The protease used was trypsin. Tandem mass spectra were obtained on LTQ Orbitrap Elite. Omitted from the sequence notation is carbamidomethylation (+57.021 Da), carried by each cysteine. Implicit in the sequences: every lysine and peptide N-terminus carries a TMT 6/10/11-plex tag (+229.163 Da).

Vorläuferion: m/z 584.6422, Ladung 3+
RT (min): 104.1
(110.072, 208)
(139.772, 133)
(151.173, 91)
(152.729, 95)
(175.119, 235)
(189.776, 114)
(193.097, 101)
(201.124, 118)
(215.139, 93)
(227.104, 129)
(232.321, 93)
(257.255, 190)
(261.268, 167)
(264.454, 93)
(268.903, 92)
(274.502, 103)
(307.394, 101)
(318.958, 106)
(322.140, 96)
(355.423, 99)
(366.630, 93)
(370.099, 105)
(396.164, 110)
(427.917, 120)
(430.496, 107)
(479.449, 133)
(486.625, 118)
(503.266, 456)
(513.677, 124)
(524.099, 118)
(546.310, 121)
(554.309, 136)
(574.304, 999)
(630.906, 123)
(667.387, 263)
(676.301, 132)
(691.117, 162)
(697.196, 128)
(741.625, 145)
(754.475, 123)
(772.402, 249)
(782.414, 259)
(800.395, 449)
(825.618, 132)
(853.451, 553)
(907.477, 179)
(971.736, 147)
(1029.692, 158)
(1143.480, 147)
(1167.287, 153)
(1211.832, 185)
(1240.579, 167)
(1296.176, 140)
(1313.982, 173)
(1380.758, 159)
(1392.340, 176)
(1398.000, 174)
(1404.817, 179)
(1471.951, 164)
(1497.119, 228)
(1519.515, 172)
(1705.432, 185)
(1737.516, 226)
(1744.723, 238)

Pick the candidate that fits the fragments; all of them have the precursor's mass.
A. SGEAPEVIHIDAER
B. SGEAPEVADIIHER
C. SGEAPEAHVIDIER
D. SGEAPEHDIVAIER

B: SGEAPEVADIIHER. Matched b and y ions per candidate: 5 for A, 8 for B, 4 for C and 4 for D.

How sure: secure
Interpreted peaks:
m/z 574.30: b4
m/z 853.45: y7
m/z 503.27: b3
m/z 800.40: b6
m/z 667.39: y5
m/z 782.41: y6
m/z 772.40: a6
m/z 175.12: y1
m/z 110.07: imm H
m/z 554.31: y4
m/z 546.31: a4